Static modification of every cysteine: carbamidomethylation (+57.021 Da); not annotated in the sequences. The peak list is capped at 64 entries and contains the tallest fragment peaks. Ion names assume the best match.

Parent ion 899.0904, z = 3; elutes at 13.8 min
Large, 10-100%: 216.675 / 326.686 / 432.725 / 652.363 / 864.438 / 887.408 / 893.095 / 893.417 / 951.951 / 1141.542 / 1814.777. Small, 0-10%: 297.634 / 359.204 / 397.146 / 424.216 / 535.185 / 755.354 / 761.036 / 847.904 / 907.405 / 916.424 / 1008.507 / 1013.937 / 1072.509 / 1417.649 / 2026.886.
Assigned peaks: y3 +PSR at 359.204 | y5 +HR at 652.363 | y5++ at 326.686 | y7 +PD at 864.438 | y7++ at 432.725 | y15++ at 847.904 | y17++ +AH at 951.951 | y7-NH3++ at 424.216 | b4-H2O at 397.146 | b5-NH3 at 535.185 | b17-NH3 at 1814.777 | b17-H2O++ at 907.405 | b19-NH3 at 2026.886 | b19-NH3++ at 1013.937 | parent-NH3+++ at 893.417
Sequences that fit:
#1 QNGDHQLAHTSYVGHADPDHRPSR: good, 90%
Calculated mass: 2694.2396 Da
Precursor mass error: +3.6 ppm
Bond coverage: 5 of 23
Protein: Elongation factor G (FRAAL2131, Q0RNV6)
Protein's organism: Frankia alni
Observed mass: 2694.249 Da

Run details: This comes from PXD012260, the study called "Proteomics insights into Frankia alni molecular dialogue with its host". The biological material was derived from Frankia alni ACN14a. Recorded for this sample: strain: ACN14a. The enzyme used for digestion was trypsin. Note that the instrument was Q Exactive.